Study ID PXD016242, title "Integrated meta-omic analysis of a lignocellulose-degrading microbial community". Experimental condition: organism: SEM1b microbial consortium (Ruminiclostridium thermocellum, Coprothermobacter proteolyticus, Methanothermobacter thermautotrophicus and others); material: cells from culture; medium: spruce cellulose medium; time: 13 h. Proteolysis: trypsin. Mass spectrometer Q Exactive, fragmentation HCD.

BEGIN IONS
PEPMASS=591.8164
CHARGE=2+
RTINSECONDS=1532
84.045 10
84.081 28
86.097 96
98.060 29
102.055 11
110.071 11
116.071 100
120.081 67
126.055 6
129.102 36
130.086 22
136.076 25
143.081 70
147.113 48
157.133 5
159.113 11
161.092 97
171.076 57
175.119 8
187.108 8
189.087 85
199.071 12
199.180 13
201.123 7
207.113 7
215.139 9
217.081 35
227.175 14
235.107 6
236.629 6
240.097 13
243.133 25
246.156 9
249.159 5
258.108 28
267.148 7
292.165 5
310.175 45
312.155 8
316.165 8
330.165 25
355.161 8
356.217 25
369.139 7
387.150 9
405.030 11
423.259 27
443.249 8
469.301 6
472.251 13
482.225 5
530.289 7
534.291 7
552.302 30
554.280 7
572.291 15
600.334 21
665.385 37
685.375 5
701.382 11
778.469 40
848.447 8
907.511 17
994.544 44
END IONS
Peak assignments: 84.045 -> Imm-E-18; 84.081 -> Imm-K-17; 86.097 -> Imm-L/I; 102.055 -> Imm-E; 129.102 -> y1-18; 130.086 -> y1-17; 136.076 -> Imm-Y; 147.113 -> y1; 161.092 -> a2; 171.076 -> b2-18; 189.087 -> b2; 199.071 -> internal SE-18; 199.180 -> internal LI-28; 215.139 -> internal EL-28; 217.081 -> internal SE; 227.175 -> internal LI; 243.133 -> internal EL; 258.108 -> b3-18; 292.165 -> y2-18; 310.175 -> y2; 312.155 -> internal SEL-18; 330.165 -> internal SEL; 356.217 -> internal ELI; 387.150 -> b4-18; 423.259 -> y3; 443.249 -> internal SELI; 469.301 -> internal LIEL; 534.291 -> y4-18; 552.302 -> y4; 665.385 -> y5; 778.469 -> y6; 907.511 -> y7; 994.544 -> y8
Peptide: STSELIELYK (0.99)
Mods: none; Molecular formula: C53H87N11O19; Monoisotopic mass: 1181.6180 Da; Precursor mass error: +0.2 ppm; Explained intensity: 66%; Cleavages seen: 8 of 9; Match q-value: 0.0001; Taxon: Acetivibrio thermocellus; Measured neutral mass: 1181.618 Da; Residues whose order the peaks leave open: S1-T2